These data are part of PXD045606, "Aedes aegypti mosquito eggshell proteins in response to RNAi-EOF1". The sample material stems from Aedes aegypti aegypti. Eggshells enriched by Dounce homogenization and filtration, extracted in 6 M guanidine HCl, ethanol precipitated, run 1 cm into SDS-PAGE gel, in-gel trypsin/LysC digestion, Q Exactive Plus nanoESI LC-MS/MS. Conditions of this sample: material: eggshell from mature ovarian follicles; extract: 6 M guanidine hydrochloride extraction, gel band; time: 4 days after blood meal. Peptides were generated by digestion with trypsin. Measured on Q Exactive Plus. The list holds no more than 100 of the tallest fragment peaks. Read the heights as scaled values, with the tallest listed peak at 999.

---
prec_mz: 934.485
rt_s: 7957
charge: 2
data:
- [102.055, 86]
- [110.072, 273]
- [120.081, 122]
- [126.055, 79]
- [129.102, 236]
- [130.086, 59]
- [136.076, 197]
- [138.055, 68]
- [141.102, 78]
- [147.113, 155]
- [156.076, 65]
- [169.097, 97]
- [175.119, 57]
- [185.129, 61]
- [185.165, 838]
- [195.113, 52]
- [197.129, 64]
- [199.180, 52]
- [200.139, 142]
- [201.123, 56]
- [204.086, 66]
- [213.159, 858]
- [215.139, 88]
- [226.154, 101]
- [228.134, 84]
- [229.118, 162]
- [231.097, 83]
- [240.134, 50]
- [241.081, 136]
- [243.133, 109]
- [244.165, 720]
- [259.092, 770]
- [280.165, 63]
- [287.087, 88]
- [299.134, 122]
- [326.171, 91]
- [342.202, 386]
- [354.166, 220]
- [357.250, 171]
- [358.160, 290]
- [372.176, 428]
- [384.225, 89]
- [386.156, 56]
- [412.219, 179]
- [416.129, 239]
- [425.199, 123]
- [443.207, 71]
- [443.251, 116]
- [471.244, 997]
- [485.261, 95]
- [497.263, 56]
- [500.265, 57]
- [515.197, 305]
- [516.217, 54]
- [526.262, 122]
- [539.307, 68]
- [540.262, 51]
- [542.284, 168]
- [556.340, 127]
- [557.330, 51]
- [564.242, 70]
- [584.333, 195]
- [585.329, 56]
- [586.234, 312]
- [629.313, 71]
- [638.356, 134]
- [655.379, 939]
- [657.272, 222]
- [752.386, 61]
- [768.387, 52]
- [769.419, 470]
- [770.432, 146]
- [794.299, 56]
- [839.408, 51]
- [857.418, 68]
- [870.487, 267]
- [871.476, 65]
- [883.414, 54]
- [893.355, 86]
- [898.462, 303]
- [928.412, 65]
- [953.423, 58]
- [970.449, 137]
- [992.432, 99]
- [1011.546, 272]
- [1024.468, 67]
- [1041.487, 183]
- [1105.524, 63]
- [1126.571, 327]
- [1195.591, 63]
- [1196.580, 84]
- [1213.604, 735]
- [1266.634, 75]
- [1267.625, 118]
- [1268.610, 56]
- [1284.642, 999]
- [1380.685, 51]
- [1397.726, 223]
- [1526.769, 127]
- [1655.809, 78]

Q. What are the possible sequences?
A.
1. LVEEIASDLENPSNLPK	very strong, 99%

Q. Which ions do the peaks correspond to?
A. 147.113 (y1), 244.165 (y2), 357.250 (y3), 769.419 (y7), 898.462 (y8), 1011.546 (y9), 1126.571 (y10), 1284.642 (y12), 1397.726 (y13), 1526.769 (y14), 1655.809 (y15), 213.159 (b2), 342.202 (b3), 471.244 (b4), 584.333 (b5), 857.418 (b8), 1213.604 (b11), 129.102 (y1-H2O), 130.086 (y1-NH3), 226.154 (y2-H2O), 638.356 (y6-NH3), 752.386 (y7-NH3), 1266.634 (y12-H2O), 1267.625 (y12-NH3), 839.408 (b8-H2O), 1195.591 (b11-H2O), 185.165 (a2), 443.251 (a4), 185.129 (internal-IA), 200.139 (internal-NL-CO), 201.123 (internal-VE-CO), 215.139 (internal-EI-CO), 228.134 (internal-NL), 229.118 (internal-VE), 231.097 (internal-EE-CO), 241.081 (internal-EE-H2O), 243.133 (internal-EI), 259.092 (internal-EE), 299.134 (internal-NPS), 354.166 (internal-EEI-H2O), 358.160 (internal-VEE), 372.176 (internal-EEI), 412.219 (internal-PSNL), 102.055 (imm E)

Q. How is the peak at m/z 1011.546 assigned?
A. Peak m/z 1011.546 -> y9: the last 9 residues (LENPSNLPK), charge 1+.

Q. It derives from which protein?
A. Uncharacterized protein (5573342, A0A6I8TJC7), residues 602 to 618.

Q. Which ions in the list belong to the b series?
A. b2, b3, b4, b5, b8 and b11.